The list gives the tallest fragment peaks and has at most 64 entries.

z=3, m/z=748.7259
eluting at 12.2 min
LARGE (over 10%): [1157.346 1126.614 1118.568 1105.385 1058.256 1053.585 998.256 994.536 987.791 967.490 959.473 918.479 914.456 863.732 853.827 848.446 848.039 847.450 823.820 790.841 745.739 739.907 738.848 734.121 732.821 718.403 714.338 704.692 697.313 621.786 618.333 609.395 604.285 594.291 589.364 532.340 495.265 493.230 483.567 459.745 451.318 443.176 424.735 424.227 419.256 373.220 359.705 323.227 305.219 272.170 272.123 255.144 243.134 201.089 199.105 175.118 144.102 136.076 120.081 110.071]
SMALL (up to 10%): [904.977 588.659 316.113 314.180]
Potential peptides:
#1 [TMTpro]-GGLGEEAAEVLSIPEDTPR: 99%
PTMs: a TMTpro tag on the N-terminus | Monoisotopic mass: 2243.1606 Da | Precursor mass error: -2.1 ppm | Protein match: Receptor-type tyrosine-protein phosphatase S (PTPRS, Q13332) | Residues: 911-929 | Species: Homo sapiens | Order not fixed by the main ion series: G1-G2, A8-E9, V10-L11, S12-I13, P14-D16
Peak identities: 175.118 -> y1 | 272.170 -> y2 | 373.220 -> y3 | 714.338 -> y6 | 914.456 -> y8 | 1126.614 -> y10 | 419.256 -> b2 | 532.340 -> b3 | 589.364 -> b4 | 718.403 -> b5 | 847.450 -> b6 | 918.479 -> b7 | 1118.568 -> b9 | 255.144 -> y2-NH3 | 697.313 -> y6-NH3 | 272.123 -> int EAA | 316.113 -> int GEE | 443.176 -> int PEDT

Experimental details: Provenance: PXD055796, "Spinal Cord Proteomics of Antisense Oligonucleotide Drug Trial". The sample analysed here came from Homo sapiens. The sample: run type: fraction series; material: spinal cord tissue; extract: high-pH reversed-phase peptide fraction; fraction: 43. Proteins were digested with trypsin. The mass spectrometer used was Orbitrap Astral, with HCD as the fragmentation method.